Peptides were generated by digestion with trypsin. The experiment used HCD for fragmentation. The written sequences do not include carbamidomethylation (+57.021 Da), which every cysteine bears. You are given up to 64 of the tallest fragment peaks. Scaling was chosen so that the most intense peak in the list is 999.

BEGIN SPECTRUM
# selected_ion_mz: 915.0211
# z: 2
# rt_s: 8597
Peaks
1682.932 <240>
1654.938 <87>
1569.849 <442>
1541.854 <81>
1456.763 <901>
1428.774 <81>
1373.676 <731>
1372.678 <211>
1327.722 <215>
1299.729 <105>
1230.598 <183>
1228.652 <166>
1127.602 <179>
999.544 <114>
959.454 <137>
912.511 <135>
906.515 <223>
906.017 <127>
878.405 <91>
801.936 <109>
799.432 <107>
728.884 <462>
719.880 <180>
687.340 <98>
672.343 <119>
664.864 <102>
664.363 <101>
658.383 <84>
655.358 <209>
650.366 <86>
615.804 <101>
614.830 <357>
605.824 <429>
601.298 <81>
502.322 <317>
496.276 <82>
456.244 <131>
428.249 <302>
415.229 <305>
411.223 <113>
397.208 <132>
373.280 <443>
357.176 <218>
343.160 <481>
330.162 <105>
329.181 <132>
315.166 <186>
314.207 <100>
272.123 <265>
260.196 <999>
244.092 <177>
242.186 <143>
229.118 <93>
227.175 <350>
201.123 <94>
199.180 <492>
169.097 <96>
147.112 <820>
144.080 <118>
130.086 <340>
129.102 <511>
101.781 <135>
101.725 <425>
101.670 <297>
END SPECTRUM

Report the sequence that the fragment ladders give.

At charge 2+, a precursor m/z of 915.0211 gives a neutral mass of 1828.028 Da.

y-ion series, C-terminus onward, starting at 19.018 (water plus a proton):
y1 147.112: +128.094 = K
y2 260.196: +113.084 = L/I
y3 373.280: +113.084 = L/I
y4 502.322: +129.042 = E
Mass difference, last y ion to MH+: 1326.71 = an unread stretch

b ions, from the N-terminus, starting at a proton (1.007):
b2 227.175: +226.168 = a mass that would fit L/I + L/I
b3 314.207: +87.032 = S
b(n) 799.432: +485.225 = an unread stretch
b(n) 912.511: +113.079 = L/I
b(n) 999.544: +87.033 = S
b(n) 1127.602: +128.058 = Q
b(n) 1228.652: +101.050 = T
b(n) 1327.722: +99.070 = V
b(n) 1456.763: +129.041 = E
b(n) 1569.849: +113.086 = L/I
b(n) 1682.932: +113.083 = L/I
The last b ion falls 128.09 short of MH+ minus water, which corresponds to K

So far the sequence reads [gap 226.168]S[gap 485.225]LSQTVELLK, with masses in place of the unread parts. L = Leu or Ile.

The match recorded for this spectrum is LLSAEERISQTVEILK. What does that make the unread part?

226.168: LL, 226.168 by calculation
485.225: AEER, 485.223 by calculation
Whole peptide: calculated 1828.031 Da, measured 1828.028.

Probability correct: 99%
Annotation:
m/z 260.196: y2
m/z 1456.763: b13
m/z 147.112: y1
m/z 129.102: y1-H2O
m/z 199.180: a2
m/z 728.884: b13^2
m/z 373.280: y3
m/z 1569.849: b14
m/z 605.824: b11-H2O^2
m/z 614.830: b11^2
m/z 227.175: b2
m/z 130.086: y1-NH3
m/z 502.322: y4
m/z 1682.932: b15
m/z 906.515: precursor-NH3^2
m/z 1327.722: b12
m/z 655.358: b12-H2O^2
m/z 719.880: b13-H2O^2
m/z 1127.602: b10
m/z 1228.652: b11
m/z 242.186: y2-H2O
m/z 912.511: b8
m/z 329.181: ISQ internal
m/z 906.017: precursor-H2O^2
m/z 999.544: b9
m/z 801.936: y14^2
m/z 799.432: b7
m/z 1299.729: a12
m/z 664.864: b12^2 13C
m/z 664.363: b12^2
m/z 314.207: b3
m/z 201.123: LS internal
m/z 229.118: VE internal
m/z 1654.938: a15
m/z 658.383: y11^2
m/z 496.276: b5-H2O
m/z 1428.774: a13
m/z 1541.854: a14